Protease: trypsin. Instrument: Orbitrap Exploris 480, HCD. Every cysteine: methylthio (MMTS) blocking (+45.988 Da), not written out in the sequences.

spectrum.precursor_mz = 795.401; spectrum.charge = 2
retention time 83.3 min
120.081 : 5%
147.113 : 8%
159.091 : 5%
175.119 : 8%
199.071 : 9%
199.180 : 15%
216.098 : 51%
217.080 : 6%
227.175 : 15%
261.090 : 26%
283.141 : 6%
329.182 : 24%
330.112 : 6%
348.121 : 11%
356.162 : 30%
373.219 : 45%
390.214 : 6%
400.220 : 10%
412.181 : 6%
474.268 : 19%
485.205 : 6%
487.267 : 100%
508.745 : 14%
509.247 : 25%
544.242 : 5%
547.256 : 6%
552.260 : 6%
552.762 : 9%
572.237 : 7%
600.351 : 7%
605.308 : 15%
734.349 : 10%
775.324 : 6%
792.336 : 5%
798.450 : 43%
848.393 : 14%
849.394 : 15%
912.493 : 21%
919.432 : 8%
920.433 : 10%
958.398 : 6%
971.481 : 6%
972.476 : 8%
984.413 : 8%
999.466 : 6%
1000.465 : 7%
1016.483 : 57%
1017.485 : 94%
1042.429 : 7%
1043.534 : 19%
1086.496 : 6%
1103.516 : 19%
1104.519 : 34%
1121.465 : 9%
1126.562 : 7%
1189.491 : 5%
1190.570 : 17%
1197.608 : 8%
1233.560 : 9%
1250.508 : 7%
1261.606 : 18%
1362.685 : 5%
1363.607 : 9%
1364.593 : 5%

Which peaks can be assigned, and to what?
y1 +K (147.113) | y3 +GW (390.214) | y4 +P (487.267) | y5 +L (600.351) | y7 +PT (798.450) | y8 +N (912.493) | y9 +M (1043.534) | y10 +M[Oxidation] (1190.570) | y11 +A (1261.606) | b2 +TN (216.098) | b3 +L (329.182) | b4 +A (400.220) | b5 +M[Oxidation] (547.256) | b7 +MN (792.336) | b10 +PTL (1103.516) | y11-CH4SO (1197.608) | b2-NH3 (199.071) | b10-NH3 (1086.496) | Imm-W (159.091)

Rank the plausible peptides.
TNLAM[Oxidation]MNPTLPGWK
P(correct): 0.99
Runners-up: none in contention

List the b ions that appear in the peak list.
b2, b3, b4, b5, b7 and b10.